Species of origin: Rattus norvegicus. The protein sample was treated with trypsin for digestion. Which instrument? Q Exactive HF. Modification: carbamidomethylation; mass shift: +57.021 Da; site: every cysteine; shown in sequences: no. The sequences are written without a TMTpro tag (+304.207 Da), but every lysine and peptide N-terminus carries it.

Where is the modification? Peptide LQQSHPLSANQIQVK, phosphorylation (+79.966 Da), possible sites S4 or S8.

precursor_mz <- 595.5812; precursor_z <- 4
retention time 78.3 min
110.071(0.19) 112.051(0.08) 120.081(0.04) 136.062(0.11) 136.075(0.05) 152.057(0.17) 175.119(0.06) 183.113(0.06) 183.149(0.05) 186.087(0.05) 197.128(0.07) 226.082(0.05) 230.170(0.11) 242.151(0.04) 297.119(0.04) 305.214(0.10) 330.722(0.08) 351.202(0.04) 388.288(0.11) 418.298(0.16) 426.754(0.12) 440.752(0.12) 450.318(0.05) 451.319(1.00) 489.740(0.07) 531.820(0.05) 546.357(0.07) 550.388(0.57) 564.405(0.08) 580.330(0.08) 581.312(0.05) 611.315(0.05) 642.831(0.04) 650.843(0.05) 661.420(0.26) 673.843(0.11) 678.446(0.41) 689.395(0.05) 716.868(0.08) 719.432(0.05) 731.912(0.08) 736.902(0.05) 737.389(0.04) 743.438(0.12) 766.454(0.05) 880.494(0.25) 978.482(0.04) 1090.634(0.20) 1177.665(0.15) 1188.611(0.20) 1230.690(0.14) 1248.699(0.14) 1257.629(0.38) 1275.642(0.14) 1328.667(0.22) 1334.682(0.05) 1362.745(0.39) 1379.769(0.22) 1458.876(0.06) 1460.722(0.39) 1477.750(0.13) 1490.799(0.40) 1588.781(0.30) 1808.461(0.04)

The location is S4: LQQS(+79.97)HPLSANQIQVK. Localization to S4 is in line with b5++ at 489.740, b5 at 978.482 and b7 at 1188.611; localization to S8 is not.

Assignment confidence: near certain, 99%
Matched peaks: 110.071 -> immonium H, 186.087 -> int. AN, 242.151 -> int. QI, 305.214 -> cleaved tag, 418.298 -> b1, 440.752 -> b5-H3PO4++, 451.319 -> y1, 489.740 -> b5++, 546.357 -> b2, 550.388 -> y2, 611.315 -> int. PLSANQ, 661.420 -> y3-NH3, 673.843 -> b9++, 678.446 -> y3, 743.438 -> b4-H3PO4, 880.494 -> b5-H3PO4, 978.482 -> b5, 1090.634 -> b7-H3PO4, 1177.665 -> b8-H3PO4, 1188.611 -> b7, 1248.699 -> b9-H3PO4, 1257.629 -> b8-H2O, 1275.642 -> b8, 1328.667 -> b9-H2O, 1362.745 -> b10-H3PO4, 1460.722 -> b10, 1490.799 -> b11-H3PO4, 1588.781 -> b11